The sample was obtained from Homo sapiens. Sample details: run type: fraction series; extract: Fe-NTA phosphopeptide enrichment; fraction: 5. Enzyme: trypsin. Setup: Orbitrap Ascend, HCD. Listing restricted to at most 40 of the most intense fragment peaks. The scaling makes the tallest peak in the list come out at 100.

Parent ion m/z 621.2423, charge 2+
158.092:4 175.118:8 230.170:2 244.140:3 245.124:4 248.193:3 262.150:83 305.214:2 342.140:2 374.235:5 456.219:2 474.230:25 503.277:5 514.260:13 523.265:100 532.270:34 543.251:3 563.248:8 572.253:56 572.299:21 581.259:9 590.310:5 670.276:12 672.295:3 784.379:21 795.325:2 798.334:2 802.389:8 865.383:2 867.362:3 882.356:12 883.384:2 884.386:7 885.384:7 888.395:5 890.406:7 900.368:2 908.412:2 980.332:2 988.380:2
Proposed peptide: [TMTpro]-S[Phospho]ES[Phospho]PDSR [99%]
Modifications: a TMTpro tag on the N-terminus, phosphorylation on S1 and phosphorylation on S3; Formula: C37[13C]7H75N11[15N]2O24P2; Calculated mass: 1240.4699 Da; Bonds covered: 3 of 6; Protein: Krueppel-like factor 12 (KLF12, Q9Y4X4); Observed mass: 1240.470 Da; Order not fixed by the main ion series: S1-S3, P4-D5
Fragment matches: 262.15 -> y(2) | 572.25 -> precursor-H3PO4^2 | 474.23 -> y(4) | 882.36 -> b(5)-H3PO4 | 670.28 -> b(3)-H3PO4 | 175.12 -> y(1) | 503.28 -> b(2)-H3PO4 | 158.09 -> y(1)-NH3 | 245.12 -> y(2)-NH3 | 543.25 -> y(5)-H3PO4 | 672.30 -> y(6)-H3PO4 | 244.14 -> y(2)-H2O | 456.22 -> y(4)-H2O | 305.21 -> tag ion | 980.33 -> b(5)